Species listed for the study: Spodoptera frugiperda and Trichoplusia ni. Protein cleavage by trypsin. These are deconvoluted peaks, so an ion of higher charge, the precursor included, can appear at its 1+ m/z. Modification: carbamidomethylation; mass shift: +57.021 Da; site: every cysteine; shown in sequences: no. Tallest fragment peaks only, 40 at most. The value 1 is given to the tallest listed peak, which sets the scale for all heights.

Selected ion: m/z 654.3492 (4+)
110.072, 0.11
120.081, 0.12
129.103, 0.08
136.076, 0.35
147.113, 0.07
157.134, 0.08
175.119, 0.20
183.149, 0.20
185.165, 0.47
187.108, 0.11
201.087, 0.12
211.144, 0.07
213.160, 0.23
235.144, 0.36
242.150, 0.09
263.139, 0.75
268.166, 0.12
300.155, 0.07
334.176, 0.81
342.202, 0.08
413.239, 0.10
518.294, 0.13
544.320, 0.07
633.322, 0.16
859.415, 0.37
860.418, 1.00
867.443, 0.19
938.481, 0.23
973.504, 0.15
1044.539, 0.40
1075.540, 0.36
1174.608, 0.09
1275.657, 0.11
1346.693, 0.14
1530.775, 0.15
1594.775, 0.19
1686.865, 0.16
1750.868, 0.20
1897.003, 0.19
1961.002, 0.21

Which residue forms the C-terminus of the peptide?
The residue is arginine (R).

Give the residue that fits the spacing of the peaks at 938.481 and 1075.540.
The peaks are 137.059 apart, matching histidine (H) with residue mass 137.059.

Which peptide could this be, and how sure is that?
LVEALQPLGVTM(ox)ATVHAGHEANLAR (0.99)

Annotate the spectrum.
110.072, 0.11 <immonium H>
120.081, 0.12 <?>
129.103, 0.08 <?>
136.076, 0.35 <?>
147.113, 0.07 <?>
157.134, 0.08 <?>
175.119, 0.20 <y1>
183.149, 0.20 <?>
185.165, 0.47 <a2>
187.108, 0.11 <?>
201.087, 0.12 <?>
211.144, 0.07 <?>
213.160, 0.23 <b2>
235.144, 0.36 <?>
242.150, 0.09 <?>
263.139, 0.75 <?>
268.166, 0.12 <internal PLG>
300.155, 0.07 <internal VEA>
334.176, 0.81 <?>
342.202, 0.08 <b3>
413.239, 0.10 <b4>
518.294, 0.13 <?>
544.320, 0.07 <y5>
633.322, 0.16 <?>
859.415, 0.37 <?>
860.418, 1.00 <?>
867.443, 0.19 <y8>
938.481, 0.23 <y9>
973.504, 0.15 <?>
1044.539, 0.40 <?>
1075.540, 0.36 <y10>
1174.608, 0.09 <y11>
1275.657, 0.11 <y12>
1346.693, 0.14 <y13>
1530.775, 0.15 <y15-CH4SO>
1594.775, 0.19 <y15>
1686.865, 0.16 <y17-CH4SO>
1750.868, 0.20 <y17>
1897.003, 0.19 <y19-CH4SO>
1961.002, 0.21 <y19>

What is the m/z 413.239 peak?
You are looking at b4 at m/z 413.239, which corresponds to the first 4 residues (LVEA), charge 1+.

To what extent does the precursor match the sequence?
Against the calculated m/z of 654.3497, the error is -0.8 ppm.

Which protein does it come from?
DnaJ homolog subfamily C member 16 (LOC118266789, A0A9R0F3P5, Spodoptera frugiperda), residues 185 to 209 (not unique: other genes encoding it, 1).

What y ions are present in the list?
y1, y5, y8, y9, y10, y11, y12, y13, y15, y17 and y19.